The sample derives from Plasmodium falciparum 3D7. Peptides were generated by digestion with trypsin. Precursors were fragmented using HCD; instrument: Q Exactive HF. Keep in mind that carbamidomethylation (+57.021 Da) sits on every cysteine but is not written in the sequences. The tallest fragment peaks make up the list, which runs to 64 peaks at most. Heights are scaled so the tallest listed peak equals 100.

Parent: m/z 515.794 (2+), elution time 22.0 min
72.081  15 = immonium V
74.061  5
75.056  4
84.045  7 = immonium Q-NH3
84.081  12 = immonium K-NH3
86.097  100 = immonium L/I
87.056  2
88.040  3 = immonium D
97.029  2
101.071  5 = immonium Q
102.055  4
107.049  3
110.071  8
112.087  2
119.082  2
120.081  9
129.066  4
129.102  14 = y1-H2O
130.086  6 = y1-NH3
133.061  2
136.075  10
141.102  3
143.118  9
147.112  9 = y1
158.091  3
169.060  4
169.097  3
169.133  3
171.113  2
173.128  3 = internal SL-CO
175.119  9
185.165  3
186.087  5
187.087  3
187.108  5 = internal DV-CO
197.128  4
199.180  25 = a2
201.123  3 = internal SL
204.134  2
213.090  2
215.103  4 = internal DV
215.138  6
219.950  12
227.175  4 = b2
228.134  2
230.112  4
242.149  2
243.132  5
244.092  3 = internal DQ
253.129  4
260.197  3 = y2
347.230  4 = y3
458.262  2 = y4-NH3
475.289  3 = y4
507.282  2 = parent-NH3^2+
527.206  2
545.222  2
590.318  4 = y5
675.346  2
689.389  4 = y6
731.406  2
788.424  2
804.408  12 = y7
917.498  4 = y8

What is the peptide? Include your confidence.
IIDVDQSLK
Est. probability: 99%
Lower-ranked matches: none

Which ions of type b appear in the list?
b2.

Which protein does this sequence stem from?
Protein transport protein SEC61 subunit alpha (PF3D7_1346100, Q8IDN6), residues 98 to 106.